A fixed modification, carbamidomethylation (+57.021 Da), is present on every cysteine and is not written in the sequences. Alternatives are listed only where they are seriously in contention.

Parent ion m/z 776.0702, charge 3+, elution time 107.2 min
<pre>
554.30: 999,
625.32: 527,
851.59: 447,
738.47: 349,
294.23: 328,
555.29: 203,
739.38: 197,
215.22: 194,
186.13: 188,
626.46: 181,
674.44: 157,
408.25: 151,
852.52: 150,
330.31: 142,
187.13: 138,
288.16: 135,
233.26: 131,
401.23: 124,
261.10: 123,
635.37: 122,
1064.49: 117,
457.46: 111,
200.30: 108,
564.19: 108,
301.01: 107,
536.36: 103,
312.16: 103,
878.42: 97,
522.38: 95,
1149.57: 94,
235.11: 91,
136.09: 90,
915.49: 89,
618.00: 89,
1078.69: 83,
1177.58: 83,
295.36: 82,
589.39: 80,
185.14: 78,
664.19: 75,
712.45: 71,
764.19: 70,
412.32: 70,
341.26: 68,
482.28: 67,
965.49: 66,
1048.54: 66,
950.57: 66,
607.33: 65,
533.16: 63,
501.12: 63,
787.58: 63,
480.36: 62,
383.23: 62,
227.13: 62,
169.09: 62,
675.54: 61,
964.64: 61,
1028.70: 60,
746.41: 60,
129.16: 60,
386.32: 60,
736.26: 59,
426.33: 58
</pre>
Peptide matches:
1. ITDAYAENADIANLLLAPYFK (99%)
Calculated monoisotopic mass: 2325.1893 Da; Precursor error: -0.2 ppm; Intensity explained: 62%
Fragment ions:
m/z 554.30: y4
m/z 625.32: y5
m/z 851.59: y7
m/z 738.47: y6
m/z 294.23: y2
m/z 555.29: y4 isotope
m/z 739.38: y6 isotope
m/z 215.22: b2
m/z 626.46: y5 isotope
m/z 852.52: y7 isotope
m/z 330.31: b3
m/z 401.23: b4
m/z 635.37: b6
m/z 1064.49: b10
m/z 564.19: b5
m/z 536.36: y4-H2O or a5
m/z 312.16: b3-H2O
m/z 878.42: b8
m/z 1149.57: y10 or a11
m/z 136.09: Y immonium
m/z 1078.69: y9
m/z 1177.58: b11
m/z 589.39: b11 2+
m/z 383.23: b4-H2O
m/z 964.64: y8
m/z 746.41: b7-H2O
m/z 129.16: y1-H2O
m/z 426.33: y7 2+

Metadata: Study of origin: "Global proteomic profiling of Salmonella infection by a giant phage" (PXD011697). The specimen is from Salmonella phage SPN3US. Conditions of this sample: material: cells; medium: M9CA medium with glucose. Digest: trypsin. The mass spectrometer was Orbitrap Fusion Lumos. Fragment m/z values are accurate only to about 0.5.